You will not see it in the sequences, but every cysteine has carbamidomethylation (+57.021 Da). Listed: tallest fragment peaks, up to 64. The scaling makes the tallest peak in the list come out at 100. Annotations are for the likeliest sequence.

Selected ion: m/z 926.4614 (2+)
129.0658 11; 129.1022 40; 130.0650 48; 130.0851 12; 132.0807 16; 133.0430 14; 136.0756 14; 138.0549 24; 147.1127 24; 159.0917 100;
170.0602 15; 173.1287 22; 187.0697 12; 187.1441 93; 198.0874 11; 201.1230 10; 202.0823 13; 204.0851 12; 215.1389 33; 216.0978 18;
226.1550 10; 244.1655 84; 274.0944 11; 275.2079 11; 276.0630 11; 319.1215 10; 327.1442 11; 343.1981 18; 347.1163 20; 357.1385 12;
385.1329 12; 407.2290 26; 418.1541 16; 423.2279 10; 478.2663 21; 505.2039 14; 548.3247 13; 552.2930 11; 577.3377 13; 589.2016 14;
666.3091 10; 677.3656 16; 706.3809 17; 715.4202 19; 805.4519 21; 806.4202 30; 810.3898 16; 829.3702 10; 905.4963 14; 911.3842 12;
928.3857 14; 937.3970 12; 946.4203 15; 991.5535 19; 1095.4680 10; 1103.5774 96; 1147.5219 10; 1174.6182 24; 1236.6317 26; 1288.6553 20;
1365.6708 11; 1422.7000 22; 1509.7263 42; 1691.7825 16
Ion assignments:
ion	m/z
y1	147.1127
y2	244.1655
y3	407.2290
y4	478.2663
y5	577.3377
y6	706.3809
y7	805.4519
y9	991.5535
y11	1236.6317
y12	1365.6708
y13	1422.7000
y14	1509.7263
b2	215.1389
b3	343.1981
y1-H2O	129.1022
y1-NH3	130.0851
y2-H2O	226.1550
y15-H2O++	810.3898
a2	187.1441
imm(Y)	136.0756
Proposed sequence: TLQSGEMNSVVEVAYPK
How sure: 0.99
Not ruled out: none
Modified residues: none
Molecular formula: C80H130N20O28S
Calculated monoisotopic mass: 1850.9084 Da
Precursor error: -0.1 ppm
Cleavages seen: 13 of 16
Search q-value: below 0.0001
Measured neutral mass: 1850.908 Da

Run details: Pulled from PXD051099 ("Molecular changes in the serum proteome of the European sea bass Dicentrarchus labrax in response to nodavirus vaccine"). The sample derives from Dicentrarchus labrax. Sample conditions: material: blood serum. The sample was digested using trypsin. The mass spectrometer was Orbitrap Exploris 480.